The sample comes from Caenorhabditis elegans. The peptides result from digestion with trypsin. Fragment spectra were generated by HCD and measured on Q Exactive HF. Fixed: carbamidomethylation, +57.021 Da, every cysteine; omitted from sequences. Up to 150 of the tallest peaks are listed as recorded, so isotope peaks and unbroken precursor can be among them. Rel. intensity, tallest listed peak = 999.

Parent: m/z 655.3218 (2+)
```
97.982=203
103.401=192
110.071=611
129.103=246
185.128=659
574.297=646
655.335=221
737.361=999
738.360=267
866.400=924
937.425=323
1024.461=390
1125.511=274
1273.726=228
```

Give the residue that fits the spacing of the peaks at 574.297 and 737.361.
Observed difference: 163.064. Matching residue: tyrosine (Y). Residue mass: 163.063.

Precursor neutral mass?
Subtract 1.00728 from the m/z and multiply the result by 2: 1308.629 Da.

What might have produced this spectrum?
LATSAEYSGSAPR
Reliability: 99%
Runners-up: nothing close

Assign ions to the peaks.
185.128: b2
574.297: y6
737.361: y7
738.360: y7 iso1
866.400: y8
937.425: y9
1024.461: y10
1125.511: y11